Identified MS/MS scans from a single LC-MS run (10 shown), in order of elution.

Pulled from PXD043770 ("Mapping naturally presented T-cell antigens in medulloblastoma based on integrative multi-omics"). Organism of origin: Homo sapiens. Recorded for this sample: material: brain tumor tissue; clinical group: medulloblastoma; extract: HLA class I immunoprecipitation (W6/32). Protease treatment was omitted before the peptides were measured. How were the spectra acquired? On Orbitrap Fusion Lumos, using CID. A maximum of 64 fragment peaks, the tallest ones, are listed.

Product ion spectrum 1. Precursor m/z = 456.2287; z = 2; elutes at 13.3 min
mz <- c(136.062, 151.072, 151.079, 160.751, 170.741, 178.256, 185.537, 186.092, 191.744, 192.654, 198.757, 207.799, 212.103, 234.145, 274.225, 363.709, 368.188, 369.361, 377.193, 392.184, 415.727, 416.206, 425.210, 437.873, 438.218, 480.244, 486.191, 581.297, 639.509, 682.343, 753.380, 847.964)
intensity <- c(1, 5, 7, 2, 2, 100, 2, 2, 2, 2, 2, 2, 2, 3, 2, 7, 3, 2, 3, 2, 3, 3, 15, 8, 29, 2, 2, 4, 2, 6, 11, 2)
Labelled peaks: y7 (753.380), y6 (682.343), y5 (581.297), y2 (234.145), y7++ (377.193), y7-H2O++ (368.188), b3-H2O (212.103), y4 (480.244)
Likeliest peptide: GTATTM(ox)VSK, fairly high

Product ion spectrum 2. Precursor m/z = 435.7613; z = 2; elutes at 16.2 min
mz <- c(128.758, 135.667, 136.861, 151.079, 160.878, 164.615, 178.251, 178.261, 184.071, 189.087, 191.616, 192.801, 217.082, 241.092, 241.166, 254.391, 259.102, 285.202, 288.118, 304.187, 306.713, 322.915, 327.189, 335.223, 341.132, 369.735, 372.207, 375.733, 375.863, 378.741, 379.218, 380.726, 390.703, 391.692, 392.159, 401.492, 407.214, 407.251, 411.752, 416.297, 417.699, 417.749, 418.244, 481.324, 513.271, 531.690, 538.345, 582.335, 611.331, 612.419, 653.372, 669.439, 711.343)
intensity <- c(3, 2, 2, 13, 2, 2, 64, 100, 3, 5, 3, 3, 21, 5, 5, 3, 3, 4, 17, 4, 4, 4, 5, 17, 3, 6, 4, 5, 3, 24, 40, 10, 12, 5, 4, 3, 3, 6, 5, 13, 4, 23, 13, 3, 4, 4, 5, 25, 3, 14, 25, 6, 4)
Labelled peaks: y7++ (378.741), y6++ (335.223), y5 (612.419), y3 (416.297), y8++ (407.251), y6 (669.439), y7-H2O++ (369.735), b4-H2O (241.092), y5++ (306.713), b3-H2O (184.071), b7 (611.331), b4 (259.102)
Likeliest peptide: GGSGPVRKL, high

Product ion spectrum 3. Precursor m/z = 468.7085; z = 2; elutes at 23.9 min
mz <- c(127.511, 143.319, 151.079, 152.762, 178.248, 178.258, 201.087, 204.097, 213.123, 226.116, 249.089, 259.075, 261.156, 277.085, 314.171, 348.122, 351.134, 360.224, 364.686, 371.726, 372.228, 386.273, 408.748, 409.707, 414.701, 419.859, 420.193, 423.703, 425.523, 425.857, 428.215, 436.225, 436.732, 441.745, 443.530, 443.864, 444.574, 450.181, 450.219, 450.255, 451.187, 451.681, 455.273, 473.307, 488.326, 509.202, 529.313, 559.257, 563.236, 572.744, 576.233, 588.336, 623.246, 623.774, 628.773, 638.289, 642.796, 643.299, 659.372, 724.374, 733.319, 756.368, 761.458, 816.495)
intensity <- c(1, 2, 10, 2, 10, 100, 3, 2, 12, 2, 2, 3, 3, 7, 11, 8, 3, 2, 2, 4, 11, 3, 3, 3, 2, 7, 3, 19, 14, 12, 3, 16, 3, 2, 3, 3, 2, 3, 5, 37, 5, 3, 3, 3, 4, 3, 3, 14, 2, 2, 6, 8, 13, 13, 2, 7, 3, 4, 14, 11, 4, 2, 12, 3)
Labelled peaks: y6 (623.246), b3 (314.171), b7 (733.319), b4 (428.215), y5 (509.202), y3 (351.134), b2 (201.087), y2 (204.097)
Likeliest peptide: AEINGTM(ox)NA, fairly high
Apparently also in the isolation window: M(ox)EADLKAAA [z=2] - b2 (277.085), b3 (348.122), y4 (360.224), y5 (473.307), b5 (576.233), y6 (588.336), y7 (659.372)

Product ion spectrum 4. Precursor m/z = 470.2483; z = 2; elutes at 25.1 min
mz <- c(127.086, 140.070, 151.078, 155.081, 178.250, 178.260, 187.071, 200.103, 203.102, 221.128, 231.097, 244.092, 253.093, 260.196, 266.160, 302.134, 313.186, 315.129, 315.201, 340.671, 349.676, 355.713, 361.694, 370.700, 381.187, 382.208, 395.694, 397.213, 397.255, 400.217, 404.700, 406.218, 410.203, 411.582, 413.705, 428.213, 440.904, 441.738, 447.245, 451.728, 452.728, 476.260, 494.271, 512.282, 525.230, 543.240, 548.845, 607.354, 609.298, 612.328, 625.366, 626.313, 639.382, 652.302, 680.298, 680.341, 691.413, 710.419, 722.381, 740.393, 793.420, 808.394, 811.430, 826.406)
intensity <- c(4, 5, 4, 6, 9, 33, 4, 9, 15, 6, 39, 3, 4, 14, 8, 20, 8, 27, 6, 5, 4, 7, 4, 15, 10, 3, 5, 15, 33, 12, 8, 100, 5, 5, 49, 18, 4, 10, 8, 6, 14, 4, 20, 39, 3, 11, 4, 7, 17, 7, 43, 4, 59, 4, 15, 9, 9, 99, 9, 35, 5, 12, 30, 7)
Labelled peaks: y7++ (406.218), y5 (625.366), y4 (512.282), y6 (740.393), y3 (397.255), y7 (811.430), b4 (315.129), y4-H2O (494.271), b5 (428.213), y7-H2O++ (397.213), b7 (680.298), y6++ (370.700), y2 (260.196), b8 (808.394), a5 (400.217), b6 (543.240), y8++ (441.738), internal-DHK (381.187), b3 (200.103), y6-H2O (722.381), b8++ (404.700), y5++ (313.186), internal-HK (266.160), y5-H2O (607.354), b5-H2O (410.203), y7-H2O (793.420), b8-H2O++ (395.694), a7 (652.302), internal-AD (187.071), internal-DH (253.093), y6-H2O++ (361.694), b6-H2O (525.230)
Likeliest peptide: GAADIDHKL, high
Apparently also in the isolation window: TEAPLNPKA [z=2] - b2 (231.097), b3 (302.134), y3 (315.201), b6 (626.313), y6 (639.382), y7 (710.419)

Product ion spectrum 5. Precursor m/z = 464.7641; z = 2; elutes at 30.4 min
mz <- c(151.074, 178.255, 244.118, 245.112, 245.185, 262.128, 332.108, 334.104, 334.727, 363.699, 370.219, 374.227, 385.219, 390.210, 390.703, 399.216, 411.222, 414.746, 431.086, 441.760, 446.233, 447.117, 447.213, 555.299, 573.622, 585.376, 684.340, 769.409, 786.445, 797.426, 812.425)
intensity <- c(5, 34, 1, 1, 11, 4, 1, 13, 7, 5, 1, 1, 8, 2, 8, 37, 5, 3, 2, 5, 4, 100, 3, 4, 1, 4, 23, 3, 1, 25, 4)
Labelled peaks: b8++ (399.216), b8 (797.426), b7 (684.340), y2 (245.185), b8-NH3++ (390.703), b6 (555.299), b8-H2O++ (390.210), y7 (786.445), b4 (370.219), y3 (374.227)
Likeliest peptide: AAARNAELL, high

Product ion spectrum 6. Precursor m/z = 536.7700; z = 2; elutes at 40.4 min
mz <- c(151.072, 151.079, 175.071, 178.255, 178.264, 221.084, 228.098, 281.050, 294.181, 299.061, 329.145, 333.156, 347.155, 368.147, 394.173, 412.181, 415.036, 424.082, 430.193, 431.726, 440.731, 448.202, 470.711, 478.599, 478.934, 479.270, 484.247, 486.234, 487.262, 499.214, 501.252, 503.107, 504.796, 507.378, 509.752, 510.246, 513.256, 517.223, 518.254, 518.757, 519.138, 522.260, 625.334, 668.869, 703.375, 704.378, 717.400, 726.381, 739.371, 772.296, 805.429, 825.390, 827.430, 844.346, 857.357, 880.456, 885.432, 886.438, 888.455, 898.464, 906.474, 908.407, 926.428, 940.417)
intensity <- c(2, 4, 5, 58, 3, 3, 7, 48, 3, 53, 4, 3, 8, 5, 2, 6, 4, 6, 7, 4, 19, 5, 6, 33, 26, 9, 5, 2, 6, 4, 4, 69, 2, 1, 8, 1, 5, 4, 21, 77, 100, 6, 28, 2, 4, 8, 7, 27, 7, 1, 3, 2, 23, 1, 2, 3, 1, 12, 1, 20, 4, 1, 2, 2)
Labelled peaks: y5 (625.334), y6 (726.381), y7 (827.430), y8 (898.464), y8-H2O++ (440.731), b4 (347.155), b3-H2O (228.098), b5-H2O (430.193), b5 (448.202), b2 (175.071), y9-H2O++ (484.247), b4-H2O (329.145), b6-H2O (517.223), y2 (294.181), y8-H2O (880.456), b9 (926.428), b9-H2O (908.407)
Likeliest peptide: SSATTSPFFK, high
Apparently also in the isolation window: NAFKEITTM(ox) [z=2] - b3 (333.156), y3 (368.147), b6 (703.375), y7 (885.432)

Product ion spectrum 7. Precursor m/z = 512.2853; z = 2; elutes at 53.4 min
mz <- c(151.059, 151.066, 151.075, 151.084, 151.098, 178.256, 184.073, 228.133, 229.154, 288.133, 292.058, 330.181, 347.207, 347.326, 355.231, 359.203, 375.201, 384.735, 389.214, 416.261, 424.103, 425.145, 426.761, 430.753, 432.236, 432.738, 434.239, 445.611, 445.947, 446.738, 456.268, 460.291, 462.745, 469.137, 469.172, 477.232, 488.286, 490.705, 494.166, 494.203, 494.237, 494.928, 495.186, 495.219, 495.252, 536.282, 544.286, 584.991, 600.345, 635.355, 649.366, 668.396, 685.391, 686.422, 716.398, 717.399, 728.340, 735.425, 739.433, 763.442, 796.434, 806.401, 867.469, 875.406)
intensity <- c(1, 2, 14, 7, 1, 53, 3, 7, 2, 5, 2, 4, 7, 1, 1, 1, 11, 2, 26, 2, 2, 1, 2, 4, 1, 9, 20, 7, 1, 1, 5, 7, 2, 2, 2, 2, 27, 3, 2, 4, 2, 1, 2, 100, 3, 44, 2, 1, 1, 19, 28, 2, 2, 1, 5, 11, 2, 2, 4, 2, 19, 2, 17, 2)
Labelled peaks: y4 (536.282), y5 (649.366), b5 (488.286), y3 (389.214), y7++ (434.239), b6 (635.355), y6 (796.434), y7 (867.469), b4 (375.201), a5 (460.291), b3 (228.133), a4 (347.207)
Likeliest peptide: GVAFIFNQK, high

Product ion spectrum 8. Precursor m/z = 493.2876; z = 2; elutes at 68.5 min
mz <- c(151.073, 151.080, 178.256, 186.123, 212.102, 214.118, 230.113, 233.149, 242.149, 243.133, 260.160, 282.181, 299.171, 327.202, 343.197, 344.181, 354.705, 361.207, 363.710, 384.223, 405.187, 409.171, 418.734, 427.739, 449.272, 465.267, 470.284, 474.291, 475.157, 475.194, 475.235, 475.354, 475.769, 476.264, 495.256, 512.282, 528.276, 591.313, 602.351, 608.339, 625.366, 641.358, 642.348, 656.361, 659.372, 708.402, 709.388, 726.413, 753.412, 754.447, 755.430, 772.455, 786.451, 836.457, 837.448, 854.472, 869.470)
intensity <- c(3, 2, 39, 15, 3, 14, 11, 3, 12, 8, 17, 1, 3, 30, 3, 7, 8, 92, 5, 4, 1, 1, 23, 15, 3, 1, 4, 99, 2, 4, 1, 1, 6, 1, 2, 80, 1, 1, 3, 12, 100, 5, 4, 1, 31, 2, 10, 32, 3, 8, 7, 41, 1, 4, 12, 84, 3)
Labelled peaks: b6 (625.366), y4 (474.291), y3 (361.207), b8 (854.472), b5 (512.282), y7 (772.455), b7 (726.413), y6 (659.372), b3 (327.202), y2 (260.160), a2 (186.123), b2 (214.118), b8-NH3 (837.448), y2-H2O (242.149), b6-NH3 (608.339), internal-TQ (230.113), b7-NH3 (709.388), y2-NH3 (243.133), y7-H2O (754.447), y3-NH3 (344.181), y7-NH3 (755.430), y6-H2O (641.358), y6-NH3 (642.348), b4 (384.223), b8-H2O (836.457), internal-IGQ (299.171), internal-TQ-H2O (212.102), y3-H2O (343.197), y5 (602.351), b7-H2O (708.402), b5-NH3 (495.256)
Likeliest peptide: NVIGQITQL, high

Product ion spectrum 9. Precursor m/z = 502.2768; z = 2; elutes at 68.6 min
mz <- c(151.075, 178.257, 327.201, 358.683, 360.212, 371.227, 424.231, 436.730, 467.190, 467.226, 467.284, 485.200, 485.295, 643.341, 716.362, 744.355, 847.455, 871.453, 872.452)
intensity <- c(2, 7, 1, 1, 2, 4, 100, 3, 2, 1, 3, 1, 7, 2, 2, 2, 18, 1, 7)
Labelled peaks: y7++ (424.231), y7 (847.455), b8 (872.452), b8++ (436.730), a7 (716.362), b7 (744.355)
Likeliest peptide: GVPDDIFKL, fairly high

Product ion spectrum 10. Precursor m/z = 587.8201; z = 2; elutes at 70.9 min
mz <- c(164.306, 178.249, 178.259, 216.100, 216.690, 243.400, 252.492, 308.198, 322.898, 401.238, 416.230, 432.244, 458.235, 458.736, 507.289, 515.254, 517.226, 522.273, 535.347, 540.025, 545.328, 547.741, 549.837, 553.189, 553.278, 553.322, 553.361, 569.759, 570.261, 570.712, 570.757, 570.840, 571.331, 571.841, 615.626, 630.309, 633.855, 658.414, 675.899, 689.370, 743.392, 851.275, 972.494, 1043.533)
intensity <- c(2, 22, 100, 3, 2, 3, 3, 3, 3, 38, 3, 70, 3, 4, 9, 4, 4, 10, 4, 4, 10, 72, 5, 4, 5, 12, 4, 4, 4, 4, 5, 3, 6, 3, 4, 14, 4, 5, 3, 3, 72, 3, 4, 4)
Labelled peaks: b7 (743.392), y4 (432.244), b6 (630.309), y5 (545.328), y6 (658.414), b5 (517.226), b9 (972.494), b10 (1043.533), b2 (216.100)
Likeliest peptide: SQATELITQAL, high